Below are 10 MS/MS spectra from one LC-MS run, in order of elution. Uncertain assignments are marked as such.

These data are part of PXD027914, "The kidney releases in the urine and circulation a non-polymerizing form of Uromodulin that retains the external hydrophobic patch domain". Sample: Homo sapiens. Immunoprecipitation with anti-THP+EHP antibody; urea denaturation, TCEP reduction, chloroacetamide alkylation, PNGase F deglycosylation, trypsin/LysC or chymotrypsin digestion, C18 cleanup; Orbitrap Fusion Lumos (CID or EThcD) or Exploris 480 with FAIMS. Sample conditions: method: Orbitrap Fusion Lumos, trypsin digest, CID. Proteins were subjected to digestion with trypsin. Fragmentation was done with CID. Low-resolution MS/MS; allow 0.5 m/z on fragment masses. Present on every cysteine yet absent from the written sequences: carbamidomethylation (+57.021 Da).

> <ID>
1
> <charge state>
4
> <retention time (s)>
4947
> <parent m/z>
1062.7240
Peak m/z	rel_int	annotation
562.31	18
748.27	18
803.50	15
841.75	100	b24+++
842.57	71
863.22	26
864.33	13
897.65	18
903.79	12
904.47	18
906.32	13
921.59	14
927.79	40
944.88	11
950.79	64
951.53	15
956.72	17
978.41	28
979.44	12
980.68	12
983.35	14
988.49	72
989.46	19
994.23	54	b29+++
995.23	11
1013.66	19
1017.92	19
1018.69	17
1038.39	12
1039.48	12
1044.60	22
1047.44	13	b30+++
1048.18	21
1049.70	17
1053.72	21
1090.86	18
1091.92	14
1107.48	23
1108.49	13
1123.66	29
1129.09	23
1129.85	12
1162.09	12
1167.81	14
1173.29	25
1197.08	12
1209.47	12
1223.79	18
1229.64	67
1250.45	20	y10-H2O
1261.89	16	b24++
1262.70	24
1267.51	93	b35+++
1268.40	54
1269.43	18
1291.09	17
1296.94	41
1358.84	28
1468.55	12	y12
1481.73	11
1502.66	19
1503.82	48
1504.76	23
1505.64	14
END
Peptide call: EENGAVKTHTNISESHPNATFSAVGEASICEDDDWSGER picked at isotope +1 [low]; else EEN[+0.9840]GAVKTHTNISESHPNATFSAVGEASICEDDDWSGER [very low]
Observed mass: 4246.867 Da (M+1 peak)

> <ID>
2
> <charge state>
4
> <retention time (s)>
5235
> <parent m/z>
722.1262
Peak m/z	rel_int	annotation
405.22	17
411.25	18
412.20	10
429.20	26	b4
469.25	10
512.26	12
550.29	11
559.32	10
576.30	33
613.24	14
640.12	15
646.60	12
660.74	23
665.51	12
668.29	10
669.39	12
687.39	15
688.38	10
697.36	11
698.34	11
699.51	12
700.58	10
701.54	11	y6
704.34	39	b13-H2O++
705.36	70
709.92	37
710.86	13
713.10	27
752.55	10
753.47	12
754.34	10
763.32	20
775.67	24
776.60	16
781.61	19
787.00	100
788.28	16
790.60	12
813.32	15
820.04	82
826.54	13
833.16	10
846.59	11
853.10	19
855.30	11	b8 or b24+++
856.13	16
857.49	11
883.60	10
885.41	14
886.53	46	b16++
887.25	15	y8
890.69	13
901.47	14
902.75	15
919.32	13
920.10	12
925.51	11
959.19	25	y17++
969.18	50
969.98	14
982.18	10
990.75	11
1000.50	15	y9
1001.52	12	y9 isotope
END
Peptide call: LDSLVAQQLQSKNECGILADPKGPFR picked at isotope +1 [very low]; else LDSLVAQ[+0.9840]QLQSKNECGILADPKGPFR [very low]; else LDSLVAQQ[+0.9840]LQSKNECGILADPKGPFR [very low]; else LDSLVAQQLQSKN[+0.9840]ECGILADPKGPFR [very low]
Observed mass: 2884.476 Da (M+1 peak)

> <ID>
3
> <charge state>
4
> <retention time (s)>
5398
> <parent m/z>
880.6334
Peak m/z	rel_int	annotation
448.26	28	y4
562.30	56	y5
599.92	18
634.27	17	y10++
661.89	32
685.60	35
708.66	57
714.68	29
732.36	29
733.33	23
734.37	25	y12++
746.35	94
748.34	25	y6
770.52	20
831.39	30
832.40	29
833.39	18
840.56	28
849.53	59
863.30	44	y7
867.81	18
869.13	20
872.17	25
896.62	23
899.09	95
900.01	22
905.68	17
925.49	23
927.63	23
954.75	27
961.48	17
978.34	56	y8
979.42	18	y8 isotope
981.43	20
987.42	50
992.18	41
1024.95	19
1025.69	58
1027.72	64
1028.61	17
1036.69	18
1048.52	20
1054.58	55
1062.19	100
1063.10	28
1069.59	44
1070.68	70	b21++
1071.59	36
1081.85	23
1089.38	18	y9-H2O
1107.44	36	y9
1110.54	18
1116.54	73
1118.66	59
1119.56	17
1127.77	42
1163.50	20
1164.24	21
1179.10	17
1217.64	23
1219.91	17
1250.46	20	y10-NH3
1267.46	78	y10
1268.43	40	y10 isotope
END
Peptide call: THTNISESHPN[+0.9840]ATFSAVGEASICEDDWNSGER [very low]; else THTN[+0.9840]ISESHPNATFSAVGEASICEDDWNSGER [very low]; else THTNISESHPNATFSAVGEASICEDDWNSGER picked at isotope +1 [very low]
Observed mass: 3518.504 Da

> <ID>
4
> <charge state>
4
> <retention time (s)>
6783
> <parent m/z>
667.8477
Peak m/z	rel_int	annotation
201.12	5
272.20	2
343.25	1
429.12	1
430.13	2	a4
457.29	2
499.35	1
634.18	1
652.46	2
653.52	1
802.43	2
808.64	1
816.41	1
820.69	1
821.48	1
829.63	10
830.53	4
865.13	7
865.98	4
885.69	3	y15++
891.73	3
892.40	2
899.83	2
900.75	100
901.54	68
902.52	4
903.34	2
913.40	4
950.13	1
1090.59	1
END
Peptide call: VDKDLQSLEDILHQVEN[+0.9840]KTSEVK [very low]; else VDKDLQSLEDILHQ[+0.9840]VENKTSEVK [very low]
The site of the modification is ambiguous.
Observed mass: 2667.362 Da

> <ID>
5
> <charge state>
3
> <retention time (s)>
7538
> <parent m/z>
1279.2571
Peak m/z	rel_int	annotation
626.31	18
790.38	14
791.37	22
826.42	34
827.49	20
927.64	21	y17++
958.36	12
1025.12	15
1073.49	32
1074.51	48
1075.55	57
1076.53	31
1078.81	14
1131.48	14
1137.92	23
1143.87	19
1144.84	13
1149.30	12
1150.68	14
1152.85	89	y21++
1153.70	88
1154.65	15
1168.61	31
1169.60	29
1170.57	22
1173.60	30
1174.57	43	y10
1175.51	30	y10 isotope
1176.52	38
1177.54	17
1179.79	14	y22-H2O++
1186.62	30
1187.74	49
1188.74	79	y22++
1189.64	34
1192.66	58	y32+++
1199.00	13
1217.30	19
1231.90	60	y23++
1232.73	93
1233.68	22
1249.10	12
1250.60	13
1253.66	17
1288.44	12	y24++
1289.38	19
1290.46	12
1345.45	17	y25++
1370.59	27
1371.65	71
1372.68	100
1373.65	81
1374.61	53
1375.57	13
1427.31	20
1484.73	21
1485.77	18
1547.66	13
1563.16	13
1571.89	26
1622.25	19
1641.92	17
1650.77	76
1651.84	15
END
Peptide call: FNFQGTCEYLLSAPCHGPPLGAEN[+0.9840]FTVTVAN[+0.9840]EHR [medium]
Observed mass: 3834.749 Da

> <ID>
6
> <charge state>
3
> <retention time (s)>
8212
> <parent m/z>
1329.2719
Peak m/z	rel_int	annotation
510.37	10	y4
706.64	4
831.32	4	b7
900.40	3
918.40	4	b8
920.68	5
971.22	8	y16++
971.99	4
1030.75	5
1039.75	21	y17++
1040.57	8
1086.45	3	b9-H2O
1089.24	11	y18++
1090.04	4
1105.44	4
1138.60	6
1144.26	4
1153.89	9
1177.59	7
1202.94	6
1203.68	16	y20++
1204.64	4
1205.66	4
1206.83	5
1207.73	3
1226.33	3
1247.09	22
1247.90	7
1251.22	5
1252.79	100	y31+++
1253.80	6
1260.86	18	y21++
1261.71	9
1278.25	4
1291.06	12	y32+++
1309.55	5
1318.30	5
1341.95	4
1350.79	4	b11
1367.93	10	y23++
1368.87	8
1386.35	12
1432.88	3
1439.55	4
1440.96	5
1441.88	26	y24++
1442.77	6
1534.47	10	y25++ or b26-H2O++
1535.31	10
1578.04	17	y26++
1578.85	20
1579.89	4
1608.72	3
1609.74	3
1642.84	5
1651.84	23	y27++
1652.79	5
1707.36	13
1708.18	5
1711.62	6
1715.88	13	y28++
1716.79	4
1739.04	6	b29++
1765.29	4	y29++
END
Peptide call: DDPEVQFSWFVDDVEVHTAQTQ[+0.9840]PREEQFN[+0.9840]STFR [very low]; else DDPEVQFSWFVDDVEVHTAQTQPREEQ[+0.9840]FN[+0.9840]STFR [very low]; else DDPEVQFSWFVDDVEVHTAQ[+0.9840]TQPREEQFN[+0.9840]STFR [very low]; else DDPEVQFSWFVDDVEVHTAQTQ[+0.9840]PREEQ[+0.9840]FNSTFR [very low]
The site of the modification is ambiguous.
Observed mass: 3984.794 Da

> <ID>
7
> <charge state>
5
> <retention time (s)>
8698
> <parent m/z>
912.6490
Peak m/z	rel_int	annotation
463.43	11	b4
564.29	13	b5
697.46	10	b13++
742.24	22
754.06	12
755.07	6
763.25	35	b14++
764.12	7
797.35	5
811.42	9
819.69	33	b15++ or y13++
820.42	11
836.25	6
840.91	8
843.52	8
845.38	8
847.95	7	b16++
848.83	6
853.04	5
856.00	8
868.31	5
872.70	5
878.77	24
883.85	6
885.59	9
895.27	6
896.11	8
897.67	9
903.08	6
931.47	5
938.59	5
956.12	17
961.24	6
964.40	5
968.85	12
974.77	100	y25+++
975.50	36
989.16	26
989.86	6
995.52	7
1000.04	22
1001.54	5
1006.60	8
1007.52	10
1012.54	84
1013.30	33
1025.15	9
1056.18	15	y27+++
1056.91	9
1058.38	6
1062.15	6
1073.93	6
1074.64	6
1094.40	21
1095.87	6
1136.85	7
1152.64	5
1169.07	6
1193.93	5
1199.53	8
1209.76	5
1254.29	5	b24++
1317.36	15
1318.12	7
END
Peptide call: HLIVTPSGCGEQNMIGMTPTVIAVHYLDETEQWEKFGLEK picked at isotope +1 [low]; else HLIVTPSGCGEQNMIGMTPTVIAVHYLDETEQ[+0.9840]WEKFGLEK [very low]
Observed mass: 4558.209 Da (M+1 peak)

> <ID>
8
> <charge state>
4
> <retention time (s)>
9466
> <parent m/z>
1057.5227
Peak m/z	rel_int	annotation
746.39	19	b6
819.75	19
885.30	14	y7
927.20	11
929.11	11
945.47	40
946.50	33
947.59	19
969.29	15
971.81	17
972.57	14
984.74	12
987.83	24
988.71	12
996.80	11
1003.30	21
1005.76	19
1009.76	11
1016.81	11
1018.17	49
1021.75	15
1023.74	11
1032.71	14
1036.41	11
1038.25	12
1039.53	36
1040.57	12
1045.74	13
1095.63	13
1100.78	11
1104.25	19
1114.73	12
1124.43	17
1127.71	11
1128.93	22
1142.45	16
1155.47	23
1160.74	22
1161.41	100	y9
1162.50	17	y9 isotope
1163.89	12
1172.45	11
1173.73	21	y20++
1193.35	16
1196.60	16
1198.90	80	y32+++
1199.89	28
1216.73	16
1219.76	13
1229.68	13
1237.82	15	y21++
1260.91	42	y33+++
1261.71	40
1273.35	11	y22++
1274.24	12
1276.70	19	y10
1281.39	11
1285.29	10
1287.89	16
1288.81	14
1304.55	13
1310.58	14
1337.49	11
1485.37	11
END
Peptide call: LGEFWLGNDNIHALTAQGTSELRVDLVDFEDNYQFAK picked at isotope +1 [medium]
Observed mass: 4226.062 Da (M+1 peak)

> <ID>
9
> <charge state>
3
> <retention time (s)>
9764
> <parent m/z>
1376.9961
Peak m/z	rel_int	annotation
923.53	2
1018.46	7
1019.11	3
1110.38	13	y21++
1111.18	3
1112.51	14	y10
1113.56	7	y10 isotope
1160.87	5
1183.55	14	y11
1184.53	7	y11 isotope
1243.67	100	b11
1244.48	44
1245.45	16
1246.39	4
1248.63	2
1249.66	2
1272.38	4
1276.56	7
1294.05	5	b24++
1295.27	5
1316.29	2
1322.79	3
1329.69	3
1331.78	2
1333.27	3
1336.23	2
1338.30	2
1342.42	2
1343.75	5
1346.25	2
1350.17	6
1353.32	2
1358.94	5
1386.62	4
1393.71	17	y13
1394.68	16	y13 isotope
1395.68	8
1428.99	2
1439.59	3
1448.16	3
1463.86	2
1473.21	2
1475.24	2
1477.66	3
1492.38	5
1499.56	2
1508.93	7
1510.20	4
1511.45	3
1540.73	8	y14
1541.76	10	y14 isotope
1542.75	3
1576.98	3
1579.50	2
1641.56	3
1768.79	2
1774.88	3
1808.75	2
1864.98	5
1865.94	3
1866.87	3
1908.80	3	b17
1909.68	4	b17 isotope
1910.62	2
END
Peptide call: GIFFDKN[+0.9840]VSM[+15.9949]SSECSTTPSPGIQVFPIAPSFADTFLSK picked at isotope +2 [very low]; else GIFFDKNVSM[+15.9949]SSECSTTPSPGIQ[+0.9840]VFPIAPSFADTFLSK picked at isotope +2 [very low]
Observed mass: 4127.966 Da (M+2 peak)

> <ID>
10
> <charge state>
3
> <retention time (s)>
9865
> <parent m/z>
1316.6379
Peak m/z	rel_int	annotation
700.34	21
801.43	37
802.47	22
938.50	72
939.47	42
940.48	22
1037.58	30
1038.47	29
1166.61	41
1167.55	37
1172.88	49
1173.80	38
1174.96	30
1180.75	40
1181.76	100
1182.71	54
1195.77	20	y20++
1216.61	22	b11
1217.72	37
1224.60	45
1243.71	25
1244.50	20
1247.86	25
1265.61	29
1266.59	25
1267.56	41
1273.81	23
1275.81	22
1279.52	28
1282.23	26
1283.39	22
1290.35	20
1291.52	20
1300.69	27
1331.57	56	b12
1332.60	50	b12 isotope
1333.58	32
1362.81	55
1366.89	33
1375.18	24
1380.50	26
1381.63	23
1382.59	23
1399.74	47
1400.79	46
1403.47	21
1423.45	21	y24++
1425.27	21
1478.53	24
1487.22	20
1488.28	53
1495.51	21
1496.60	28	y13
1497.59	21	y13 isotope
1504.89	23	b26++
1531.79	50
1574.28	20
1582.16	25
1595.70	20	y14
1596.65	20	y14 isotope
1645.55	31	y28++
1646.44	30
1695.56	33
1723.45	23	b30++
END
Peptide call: VTCVVVDISKDDPEVQFSWFVDDVEVHTAQTQ[+0.9840]PR picked at isotope +1 [low]; else VTCVVVDISKDDPEVQ[+0.9840]FSWFVDDVEVHTAQTQPR picked at isotope +1 [very low]; else VTCVVVDISKDDPEVQ[+0.9840]FSWFVDDVEVHTAQTQ[+0.9840]PR [very low]; else VTCVVVDISKDDPEVQ[+0.9840]FSWFVDDVEVHTAQ[+0.9840]TQPR [very low]
Observed mass: 3946.892 Da (M+1 peak)